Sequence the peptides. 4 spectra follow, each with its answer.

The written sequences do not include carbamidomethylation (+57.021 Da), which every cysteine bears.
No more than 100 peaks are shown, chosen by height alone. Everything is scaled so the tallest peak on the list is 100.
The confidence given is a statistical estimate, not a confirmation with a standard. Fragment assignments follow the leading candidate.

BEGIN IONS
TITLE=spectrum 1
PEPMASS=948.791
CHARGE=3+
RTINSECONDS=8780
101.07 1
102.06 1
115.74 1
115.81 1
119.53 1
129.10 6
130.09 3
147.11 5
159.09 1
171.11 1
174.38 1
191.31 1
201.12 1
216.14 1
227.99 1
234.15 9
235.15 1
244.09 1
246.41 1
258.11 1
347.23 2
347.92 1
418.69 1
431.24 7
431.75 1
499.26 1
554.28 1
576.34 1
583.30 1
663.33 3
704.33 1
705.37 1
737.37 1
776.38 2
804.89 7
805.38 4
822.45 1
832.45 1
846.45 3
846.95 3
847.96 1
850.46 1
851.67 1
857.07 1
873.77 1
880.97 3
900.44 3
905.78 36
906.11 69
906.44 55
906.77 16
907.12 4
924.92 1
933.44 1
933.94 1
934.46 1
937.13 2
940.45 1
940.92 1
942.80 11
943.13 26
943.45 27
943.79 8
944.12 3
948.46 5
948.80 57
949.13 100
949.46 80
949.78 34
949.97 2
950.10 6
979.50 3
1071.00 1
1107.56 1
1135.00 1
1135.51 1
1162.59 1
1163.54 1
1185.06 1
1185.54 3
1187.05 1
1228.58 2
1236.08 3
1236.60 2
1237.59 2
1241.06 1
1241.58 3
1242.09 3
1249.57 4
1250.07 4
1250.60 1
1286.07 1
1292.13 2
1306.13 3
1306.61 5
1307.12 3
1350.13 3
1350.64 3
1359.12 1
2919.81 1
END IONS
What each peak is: 101.07 is Q immonium, 102.06 is a1, 129.10 is y1-H2O, 130.09 is y1-NH3, 147.11 is y1, 159.09 is W immonium, 216.14 is y2-H2O, 234.15 is y2, 235.15 is y2 isotope, 347.23 is y3, 431.24 is y7 2+, 431.75 is y7 2+ isotope, 554.28 is b9 2+, 576.34 is y5, 663.33 is y10 2+, 705.37 is y6, 737.37 is b6, 776.38 is y12 2+, 804.89 is y13 2+, 805.38 is y13 2+ isotope, 832.45 is b7-H2O, 850.46 is b7, 905.78 is y22 3+, 906.11 is y22 3+ isotope, 906.44 is y22 3+ 2nd isotope, 906.77 is y22 3+ 3rd isotope, 924.92 is y15-NH3 2+, 933.44 is y15 2+, 933.94 is y15 2+ isotope, 942.80 is precursor-H2O 3+, 943.13 is precursor-NH3 3+, 943.45 is precursor-NH3 3+ isotope, 943.79 is precursor-NH3 3+ 2nd isotope, 944.12 is precursor-NH3 3+ 3rd isotope, 979.50 is b8, 1107.56 is b9, 1135.00 is b18 2+, 1135.51 is b18 2+ isotope, 1162.59 is y9, 1185.54 is b19 2+, 1187.05 is y19-H2O 2+, 1236.60 is b10, 1237.59 is b10 isotope, 1241.06 is b20-NH3 2+, 1249.57 is b20 2+, 1250.07 is b20 2+ isotope, 1306.13 is b21 2+
First choice: EPRAPWIEQEGPEYWDRETQISK
Confidence in the match: 99%
Modifications: none; Monoisotopic mass: 2843.3515 Da

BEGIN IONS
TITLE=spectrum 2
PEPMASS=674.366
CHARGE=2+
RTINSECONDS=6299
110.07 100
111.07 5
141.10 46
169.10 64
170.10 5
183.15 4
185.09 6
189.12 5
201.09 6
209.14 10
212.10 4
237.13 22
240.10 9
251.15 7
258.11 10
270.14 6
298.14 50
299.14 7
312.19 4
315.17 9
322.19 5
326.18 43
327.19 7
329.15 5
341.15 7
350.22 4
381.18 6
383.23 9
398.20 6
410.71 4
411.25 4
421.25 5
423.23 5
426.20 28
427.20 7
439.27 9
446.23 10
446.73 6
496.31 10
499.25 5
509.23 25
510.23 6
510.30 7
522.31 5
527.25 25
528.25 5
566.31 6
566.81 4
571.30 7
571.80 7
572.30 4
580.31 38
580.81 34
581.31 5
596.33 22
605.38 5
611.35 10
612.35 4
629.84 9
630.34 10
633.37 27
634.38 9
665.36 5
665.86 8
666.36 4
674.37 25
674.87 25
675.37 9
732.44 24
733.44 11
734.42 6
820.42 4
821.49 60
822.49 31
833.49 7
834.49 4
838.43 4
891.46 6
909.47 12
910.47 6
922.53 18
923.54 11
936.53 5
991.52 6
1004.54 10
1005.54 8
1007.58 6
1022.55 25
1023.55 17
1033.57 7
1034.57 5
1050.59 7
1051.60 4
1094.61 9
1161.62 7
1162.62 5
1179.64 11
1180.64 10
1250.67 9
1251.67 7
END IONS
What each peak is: 110.07 is H immonium, 111.07 is H immonium isotope, 141.10 is a2, 169.10 is b2, 170.10 is b2 isotope, 189.12 is y2, 201.09 is int AE, 209.14 is int HV-CO, 237.13 is int HV, 240.10 is int EQ-H2O, 251.15 is int LH, 258.11 is int EQ, 270.14 is a3, 298.14 is b3, 299.14 is b3 isotope, 312.19 is int TPL, 322.19 is int ALH, 326.18 is y3, 327.19 is y3 isotope, 329.15 is int AEQ, 350.22 is int LHV, 383.23 is int PLTA, 398.20 is a4, 421.25 is y4-H2O, 423.23 is int TALH, 426.20 is b4, 427.20 is b4 isotope, 439.27 is y4, 496.31 is int PLTAL, 499.25 is a5, 509.23 is b5-H2O, 510.30 is y5, 527.25 is b5, 528.25 is b5 isotope, 571.30 is b11-H2O 2+, 571.80 is b11-H2O 2+ isotope, 572.30 is b11-H2O 2+ 2nd isotope, 580.31 is b11 2+, 580.81 is b11 2+ isotope, 581.31 is b11 2+ 2nd isotope, 611.35 is y6, 612.35 is y6 isotope, 629.84 is b12 2+, 630.34 is b12 2+ isotope, 633.37 is int PLTALH, 634.38 is int PLTALH isotope, 665.36 is precursor-H2O 2+, 665.86 is precursor-NH3 2+, 666.36 is precursor-NH3 2+ isotope, 674.37 is precursor 2+, 674.87 is precursor 2+ isotope, 675.37 is precursor 2+ 2nd isotope, 820.42 is b8-H2O, 821.49 is y8, 822.49 is y8 isotope, 838.43 is b8, 891.46 is b9-H2O, 909.47 is b9, 910.47 is b9 isotope, 922.53 is y9, 923.54 is y9 isotope, 1004.54 is b10-H2O, 1005.54 is b10-H2O isotope, 1022.55 is b10, 1023.55 is b10 isotope, 1033.57 is y10-NH3, 1034.57 is y10-NH3 isotope, 1050.59 is y10, 1161.62 is y11-H2O, 1162.62 is y11-H2O isotope, 1179.64 is y11, 1180.64 is y11 isotope, 1250.67 is y12, 1251.67 is y12 isotope
First choice: PAEQTPLTALHVA
Confidence in the match: 99%
Modifications: none; Monoisotopic mass: 1346.7194 Da

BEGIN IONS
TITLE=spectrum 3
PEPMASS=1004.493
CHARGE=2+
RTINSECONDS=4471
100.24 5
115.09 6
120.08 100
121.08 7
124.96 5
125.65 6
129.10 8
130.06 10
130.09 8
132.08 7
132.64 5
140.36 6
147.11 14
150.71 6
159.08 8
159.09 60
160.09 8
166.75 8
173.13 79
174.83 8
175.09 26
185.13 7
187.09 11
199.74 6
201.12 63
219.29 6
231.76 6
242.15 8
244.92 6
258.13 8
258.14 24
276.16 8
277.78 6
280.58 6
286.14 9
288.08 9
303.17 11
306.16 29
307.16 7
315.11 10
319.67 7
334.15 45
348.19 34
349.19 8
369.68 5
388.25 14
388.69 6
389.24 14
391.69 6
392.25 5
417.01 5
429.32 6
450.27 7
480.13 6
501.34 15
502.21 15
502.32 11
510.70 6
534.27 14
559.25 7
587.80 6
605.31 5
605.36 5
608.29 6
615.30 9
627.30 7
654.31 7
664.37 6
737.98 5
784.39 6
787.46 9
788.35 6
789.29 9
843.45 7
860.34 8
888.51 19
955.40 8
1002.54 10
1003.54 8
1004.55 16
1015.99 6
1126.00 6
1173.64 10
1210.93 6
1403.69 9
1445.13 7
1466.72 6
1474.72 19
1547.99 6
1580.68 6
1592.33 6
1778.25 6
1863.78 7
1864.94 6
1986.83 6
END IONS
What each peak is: 120.08 is F immonium, 121.08 is F immonium isotope, 129.10 is y1-H2O, 130.09 is y1-NH3, 147.11 is y1, 159.08 is int TG, 159.09 is W immonium, 160.09 is W immonium isotope, 173.13 is a2, 201.12 is b2, 258.13 is int WA, 258.14 is y2-H2O, 276.16 is y2, 286.14 is int DGL, 288.08 is int DDG, 306.16 is int FW-CO, 307.16 is int FW-CO isotope, 334.15 is int FW, 348.19 is b3, 349.19 is b3 isotope, 389.24 is y3, 502.32 is y4, 534.27 is b4, 605.31 is b5, 787.46 is y7, 888.51 is y8, 1173.64 is y11, 1403.69 is y13, 1474.72 is y14
First choice: SIFWADDGLDTGDLLLQ[+0.9840]K
Confidence in the match: 99%
Modifications: deamidation on Q17; Monoisotopic mass: 2006.9837 Da

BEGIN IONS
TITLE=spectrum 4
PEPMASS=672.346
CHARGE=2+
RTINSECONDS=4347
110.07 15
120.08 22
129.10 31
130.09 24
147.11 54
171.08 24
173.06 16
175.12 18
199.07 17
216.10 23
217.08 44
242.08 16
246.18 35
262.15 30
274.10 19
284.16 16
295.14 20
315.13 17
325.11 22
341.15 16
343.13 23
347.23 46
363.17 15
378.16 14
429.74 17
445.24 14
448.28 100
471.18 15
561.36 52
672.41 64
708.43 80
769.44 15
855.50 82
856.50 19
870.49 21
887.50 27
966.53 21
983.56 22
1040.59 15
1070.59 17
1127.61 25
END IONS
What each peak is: 120.08 is F immonium, 129.10 is y1-H2O, 130.09 is y1-NH3, 147.11 is y1, 173.06 is int N[+0.9840]G, 199.07 is b2-H2O, 216.10 is int SQ, 217.08 is b2, 246.18 is y2, 274.10 is b3, 295.14 is int FF, 343.13 is b4-H2O, 347.23 is y3, 363.17 is int SQF, 448.28 is y4, 471.18 is b5-H2O, 561.36 is y5, 708.43 is y6, 855.50 is y7, 856.50 is y7 isotope, 966.53 is y8-NH3, 983.56 is y8, 1070.59 is y9, 1127.61 is y10
First choice: TN[+0.9840]GSQFFITTVK
Confidence in the match: 99%
Modifications: deamidation on N2; Monoisotopic mass: 1342.6769 Da

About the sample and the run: Taxon: Homo sapiens. Fragmentation technique: HCD.